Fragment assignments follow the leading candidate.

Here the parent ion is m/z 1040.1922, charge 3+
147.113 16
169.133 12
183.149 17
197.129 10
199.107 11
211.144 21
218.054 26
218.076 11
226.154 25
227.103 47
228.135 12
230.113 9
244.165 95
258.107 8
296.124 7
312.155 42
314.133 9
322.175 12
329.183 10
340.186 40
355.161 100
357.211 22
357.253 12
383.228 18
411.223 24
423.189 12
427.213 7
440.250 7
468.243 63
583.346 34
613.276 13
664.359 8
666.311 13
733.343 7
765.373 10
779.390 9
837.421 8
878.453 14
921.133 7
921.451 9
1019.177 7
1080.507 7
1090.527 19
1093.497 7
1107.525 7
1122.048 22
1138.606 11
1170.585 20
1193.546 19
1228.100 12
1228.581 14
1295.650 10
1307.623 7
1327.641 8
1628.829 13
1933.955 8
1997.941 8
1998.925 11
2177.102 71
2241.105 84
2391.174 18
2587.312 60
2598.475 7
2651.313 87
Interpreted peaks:
m/z 147.11: y1
m/z 169.13: internal-PV-CO
m/z 183.15: a2
m/z 197.13: internal-PV
m/z 199.11: internal-PE-CO
m/z 211.14: b2
m/z 226.15: y2-H2O
m/z 227.10: internal-PE
m/z 230.11: internal-EQ-CO
m/z 244.17: y2
m/z 258.11: internal-EQ
m/z 296.12: internal-PSE-H2O
m/z 312.16: internal-PVD
m/z 314.13: internal-PSE
m/z 322.18: b3-H2O
m/z 340.19: b3
m/z 355.16: internal-PEQ
m/z 357.25: y3
m/z 411.22: internal-PVDV
m/z 440.25: a4
m/z 468.24: b4
m/z 583.35: y5
m/z 664.36: b6
m/z 666.31: internal-PEQPVD
m/z 779.39: b7
m/z 878.45: b8
m/z 1170.59: y21²⁺
m/z 1228.10: y22²⁺
m/z 1628.83: y14
m/z 2177.10: y20-CH4SO
m/z 2241.11: y20
m/z 2587.31: y24-CH4SO
m/z 2651.31: y24
Sequence: LPEQPVDVPSEIADSSM(ox)TRPQELPELPK, probability 0.90
Mods: oxidation on M17; Intensity explained: 74%; Bond coverage: 11 of 27; From protein: Protein SON (SON, P18583); Position in protein: 339-366; Measured neutral mass: 3117.555 Da

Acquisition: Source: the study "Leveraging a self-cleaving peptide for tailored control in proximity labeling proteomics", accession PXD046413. Species of origin: Homo sapiens. Protease used: trypsin. The data come from Q Exactive HF. The peak lists were processed by MaxQuant, which moves fragments of known charge to their 1+ m/z.